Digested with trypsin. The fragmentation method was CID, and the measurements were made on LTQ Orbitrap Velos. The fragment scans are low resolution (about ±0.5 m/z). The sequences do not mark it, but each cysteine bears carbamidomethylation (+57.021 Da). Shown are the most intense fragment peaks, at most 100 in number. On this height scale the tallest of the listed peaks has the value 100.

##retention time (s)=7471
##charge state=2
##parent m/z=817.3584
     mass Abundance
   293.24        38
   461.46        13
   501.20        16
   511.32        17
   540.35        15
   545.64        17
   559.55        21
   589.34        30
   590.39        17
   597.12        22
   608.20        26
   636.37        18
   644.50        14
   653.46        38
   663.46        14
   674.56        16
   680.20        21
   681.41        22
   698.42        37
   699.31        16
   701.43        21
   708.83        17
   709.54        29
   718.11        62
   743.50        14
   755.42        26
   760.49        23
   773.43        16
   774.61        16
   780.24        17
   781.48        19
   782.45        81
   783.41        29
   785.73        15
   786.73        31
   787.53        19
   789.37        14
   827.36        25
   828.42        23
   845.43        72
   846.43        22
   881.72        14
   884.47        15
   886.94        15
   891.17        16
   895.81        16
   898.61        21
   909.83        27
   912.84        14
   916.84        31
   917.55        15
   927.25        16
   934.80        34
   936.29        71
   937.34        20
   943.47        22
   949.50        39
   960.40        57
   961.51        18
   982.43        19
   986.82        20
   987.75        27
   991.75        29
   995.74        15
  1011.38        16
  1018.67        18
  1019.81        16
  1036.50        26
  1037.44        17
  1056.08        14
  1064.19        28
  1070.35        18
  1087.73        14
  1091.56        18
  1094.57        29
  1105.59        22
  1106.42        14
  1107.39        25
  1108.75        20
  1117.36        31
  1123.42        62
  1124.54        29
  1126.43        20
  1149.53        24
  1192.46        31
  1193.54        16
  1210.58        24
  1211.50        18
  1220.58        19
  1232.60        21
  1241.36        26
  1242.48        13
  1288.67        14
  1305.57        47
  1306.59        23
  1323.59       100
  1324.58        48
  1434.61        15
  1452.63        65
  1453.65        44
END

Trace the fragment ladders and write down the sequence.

The neutral mass of the precursor (m/z 817.3584, 2+) is 1632.702 Da.

y series, reading in from the C-terminus, initial value water plus a proton (19.018):
y? 511.32: +492.30 = a gap of unknown composition
y? 789.37: +278.05 = a gap (could be D + Y, or F + M, or M + M(+15.99), in either order)
y? 936.29: +146.92 = F
y? 1094.57: +158.28 = a gap (could be A + S, or G + T, in either order)
y? 1241.36: +146.79 = F
Delta (MH+ - last y): 392.35 = a gap of unknown composition

b series, reading in from the N-terminus, initial value a proton (1.007):
b? 540.35: +539.34 = a gap of unknown composition
b? 597.12: +56.77 = G
b? 698.42: +101.30 = T
b? 845.43: +147.01 = F
b? 960.40: +114.97 = D
b? 1123.42: +163.02 = Y
b? 1210.58: +87.16 = S
b? 1323.59: +113.01 = L/I
b? 1452.63: +129.04 = E
What remains between the final b ion and the whole peptide (MH+, less water)? 163.07 = Y

Reading, N- to C-terminus: <392.35>FGTFDYSLEY (unresolved stretches are given as masses). L stands for leucine or isoleucine, which have the same mass.

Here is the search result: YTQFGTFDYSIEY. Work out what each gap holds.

- YTQ: calculated 392.170, observed 392.35
The whole peptide comes to 1632.698 Da, against 1632.702 measured.

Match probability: 0.99
What each peak is:
- 511.32: y4
- 789.37: y6
- 936.29: y7
- 1094.57: y9
- 1241.36: y10
- 540.35: b4
- 597.12: b5
- 698.42: b6
- 845.43: b7
- 960.40: b8
- 1123.42: b9
- 1210.58: b10
- 1323.59: b11
- 1452.63: b12
- 680.20: b6-H2O
- 827.36: b7-H2O
- 943.47: b8-NH3
- 1192.46: b10-H2O
- 1305.57: b11-H2O
- 1434.61: b12-H2O
- 699.31: b6 isotope
- 846.43: b7 isotope
- 937.34: y7 isotope
- 961.51: b8 isotope
- 1124.54: b9 isotope
- 1193.54: b10-H2O isotope
- 1211.50: b10 isotope
- 1242.48: y10 isotope
- 1324.58: b11 isotope
- 1453.65: b12 isotope